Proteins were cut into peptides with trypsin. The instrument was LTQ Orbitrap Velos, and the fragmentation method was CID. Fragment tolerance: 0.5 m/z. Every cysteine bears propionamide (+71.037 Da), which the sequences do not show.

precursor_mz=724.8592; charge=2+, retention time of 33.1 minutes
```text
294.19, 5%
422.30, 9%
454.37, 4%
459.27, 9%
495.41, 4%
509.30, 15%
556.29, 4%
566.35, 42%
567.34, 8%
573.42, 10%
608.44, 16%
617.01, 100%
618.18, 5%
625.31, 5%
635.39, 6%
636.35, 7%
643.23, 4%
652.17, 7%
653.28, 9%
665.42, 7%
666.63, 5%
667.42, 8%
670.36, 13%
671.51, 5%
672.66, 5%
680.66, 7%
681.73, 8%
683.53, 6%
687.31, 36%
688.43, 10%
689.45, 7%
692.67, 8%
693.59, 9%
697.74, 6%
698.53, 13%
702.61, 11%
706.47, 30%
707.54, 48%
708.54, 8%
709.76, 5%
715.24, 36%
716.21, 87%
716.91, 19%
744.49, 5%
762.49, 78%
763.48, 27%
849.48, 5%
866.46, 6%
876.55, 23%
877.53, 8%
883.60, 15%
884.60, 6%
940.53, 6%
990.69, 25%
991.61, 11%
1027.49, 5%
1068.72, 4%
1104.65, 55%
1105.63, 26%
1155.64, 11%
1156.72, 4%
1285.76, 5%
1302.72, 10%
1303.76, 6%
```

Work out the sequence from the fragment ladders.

Precursor record: m/z 724.8592 | charge 2+ | neutral mass 1447.704 Da.

y ladder as read from the C-terminus, with water plus a proton (19.018) as the base:
y2 294.19: +275.17 = a gap that could be C(+71.04) + T, or F + K/Q, or K/Q + M(+15.99)
y(n) 422.30: +128.11 = a gap that could be K/Q, or A + G
y(n) 509.30: +87.00 = S
y(n) 566.35: +57.05 = G
y(n) 665.42: +99.07 = V
y(n) 762.49: +97.07 = P
y(n) 876.55: +114.06 = N
y(n) 990.69: +114.14 = N
y(n) 1104.65: +113.96 = N
From the final y ion to the whole peptide (MH+): 344.06 = a gap of unknown composition

Starting from a proton (1.007), the b series reads from the N-terminus:
b(n) 459.27: +458.26 = a gap of unknown composition
b(n) 573.42: +114.15 = N
b(n) 687.31: +113.89 = N
b(n) 883.60: +196.29 = a gap that could be P + V
b(n) 940.53: +56.93 = G
b(n) 1027.49: +86.96 = S
b(n) 1155.64: +128.15 = a gap that could be K/Q, or A + G
b(n) 1302.72: +147.08 = F
From the end of the b ladder to the whole peptide (MH+, less water): 127.98 = K/Q

Putting the steps together: [344.06]NNNPVGS[128.15]F(K/Q). This is not a full sequence.

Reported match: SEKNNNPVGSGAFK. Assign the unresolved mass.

344.06 Da is SEK, whose residues add up to 344.170.
128.15 Da is GA, whose residues add up to 128.059.
Whole peptide: calculated 1447.706 Da, measured 1447.704.

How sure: almost certain, 99%
Fragment assignments: 294.19 (y2+) | 422.30 (y4+) | 459.27 (b4+) | 509.30 (y5+) | 556.29 (b5-NH3+) | 566.35 (y6+) | 567.34 (y6+ isotope) | 573.42 (b5+) | 617.01 (y12++) | 665.42 (y7+) | 670.36 (b6-NH3+) | 671.51 (b6-NH3+ isotope) | 681.73 (y13++) | 687.31 (b6+) | 688.43 (b6+ isotope) | 716.21 (precursor-H2O++) | 744.49 (y8-H2O+) | 762.49 (y8+) | 763.48 (y8+ isotope) | 866.46 (b8-NH3+) | 876.55 (y9+) | 877.53 (y9+ isotope) | 883.60 (b8+) | 884.60 (b8+ isotope) | 940.53 (b9+) | 990.69 (y10+) | 991.61 (y10+ isotope) | 1027.49 (b10+) | 1104.65 (y11+) | 1105.63 (y11+ isotope) | 1155.64 (b12+) | 1156.72 (b12+ isotope) | 1285.76 (b13-NH3+) | 1302.72 (b13+) | 1303.76 (b13+ isotope)